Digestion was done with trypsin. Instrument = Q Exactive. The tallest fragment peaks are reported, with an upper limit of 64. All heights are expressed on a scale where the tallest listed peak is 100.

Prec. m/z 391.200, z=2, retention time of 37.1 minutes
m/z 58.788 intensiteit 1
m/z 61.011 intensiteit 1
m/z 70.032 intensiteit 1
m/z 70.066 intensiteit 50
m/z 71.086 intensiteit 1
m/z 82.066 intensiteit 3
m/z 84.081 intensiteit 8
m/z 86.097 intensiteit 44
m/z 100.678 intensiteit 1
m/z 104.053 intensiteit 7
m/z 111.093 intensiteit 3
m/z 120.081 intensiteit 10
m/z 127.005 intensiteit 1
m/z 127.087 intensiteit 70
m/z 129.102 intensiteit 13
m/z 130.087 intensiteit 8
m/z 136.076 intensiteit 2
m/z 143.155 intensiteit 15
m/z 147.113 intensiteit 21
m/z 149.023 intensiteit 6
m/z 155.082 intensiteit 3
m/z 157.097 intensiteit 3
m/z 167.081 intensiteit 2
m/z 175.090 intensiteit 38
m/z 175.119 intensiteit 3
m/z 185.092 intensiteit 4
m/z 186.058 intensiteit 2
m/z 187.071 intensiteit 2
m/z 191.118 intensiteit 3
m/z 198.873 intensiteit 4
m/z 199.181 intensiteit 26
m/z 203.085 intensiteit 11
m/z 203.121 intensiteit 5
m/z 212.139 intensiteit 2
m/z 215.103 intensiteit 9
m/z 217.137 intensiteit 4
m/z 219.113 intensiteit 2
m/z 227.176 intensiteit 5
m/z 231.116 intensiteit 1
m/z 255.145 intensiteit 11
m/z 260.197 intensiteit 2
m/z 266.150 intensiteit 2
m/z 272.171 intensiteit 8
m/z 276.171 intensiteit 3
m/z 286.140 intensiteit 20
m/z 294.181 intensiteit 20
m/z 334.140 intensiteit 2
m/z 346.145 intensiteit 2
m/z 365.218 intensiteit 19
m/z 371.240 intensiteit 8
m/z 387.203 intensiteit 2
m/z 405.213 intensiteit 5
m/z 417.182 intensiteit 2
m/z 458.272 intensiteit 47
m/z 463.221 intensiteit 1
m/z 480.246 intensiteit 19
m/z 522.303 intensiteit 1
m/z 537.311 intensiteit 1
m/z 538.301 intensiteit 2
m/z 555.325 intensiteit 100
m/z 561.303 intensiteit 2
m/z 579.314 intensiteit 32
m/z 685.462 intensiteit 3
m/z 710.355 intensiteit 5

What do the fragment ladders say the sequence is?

Converting the precursor at m/z 391.200 (2+) to neutral mass gives 780.385 Da.

Reading from the C-terminal end, the y series starts at water plus a proton (19.018):
y1 147.113: +128.095 = K
y2 294.181: +147.068 = F
y3 365.218: +71.037 = A
y4 480.246: +115.028 = D
y5 579.314: +99.068 = V
y6 710.355: +131.041 = M
Step from the final y ion to the whole peptide (MH+): 71.04 = A

Starting from a proton (1.007), the b series reads from the N-terminus:
b2 203.085: +202.078 = a gap that fits A + M, or D + S, or T + T (order open)
b4 417.182: +214.097 = a gap that fits D + V (order open)
(MH+ - H2O) less the final b ion: 346.20 = a gap, not read here

AMVDAFK, calculated mass 780.384 Da, is the peptide that was matched.

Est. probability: 99%
Explained peaks: 84.081 is immonium K-NH3, 104.053 is immonium M, 120.081 is immonium F, 129.102 is y1-H2O, 130.087 is y1-NH3, 147.113 is y1, 175.090 is a2, 203.085 is b2, 276.171 is y2-H2O, 286.140 is internal VDA, 294.181 is y2, 334.140 is internal DAF, 346.145 is internal MVD, 365.218 is y3, 417.182 is b4, 463.221 is y4-NH3, 480.246 is y4, 561.303 is y5-H2O, 579.314 is y5, 710.355 is y6